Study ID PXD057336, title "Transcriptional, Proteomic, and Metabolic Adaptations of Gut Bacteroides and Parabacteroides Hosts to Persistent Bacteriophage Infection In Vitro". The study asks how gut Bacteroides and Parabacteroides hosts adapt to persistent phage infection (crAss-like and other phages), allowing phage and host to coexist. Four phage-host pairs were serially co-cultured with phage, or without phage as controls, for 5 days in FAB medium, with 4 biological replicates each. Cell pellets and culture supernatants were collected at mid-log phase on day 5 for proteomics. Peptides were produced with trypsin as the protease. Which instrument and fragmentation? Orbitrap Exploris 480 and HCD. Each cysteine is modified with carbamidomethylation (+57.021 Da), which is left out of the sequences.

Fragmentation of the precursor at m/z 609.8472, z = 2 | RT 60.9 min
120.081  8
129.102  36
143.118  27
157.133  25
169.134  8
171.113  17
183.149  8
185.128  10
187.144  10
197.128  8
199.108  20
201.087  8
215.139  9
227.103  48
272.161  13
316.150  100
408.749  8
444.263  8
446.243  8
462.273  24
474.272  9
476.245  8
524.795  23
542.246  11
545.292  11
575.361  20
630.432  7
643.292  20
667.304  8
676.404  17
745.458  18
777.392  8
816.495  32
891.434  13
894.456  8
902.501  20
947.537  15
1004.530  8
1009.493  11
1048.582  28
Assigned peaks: 630.432 y5; 745.458 y6; 816.495 y7; 408.749 y7++; 947.537 y8; 474.272 y8++; 1048.582 y9; 524.795 y9++; 171.113 b2; 272.161 b3; 143.118 a2
Proposed peptide: AVTMADITKLR, 0.99
Theoretical neutral mass: 1217.6802 Da
Precursor mass error: -0.3 ppm
Bonds covered: 5 of 10
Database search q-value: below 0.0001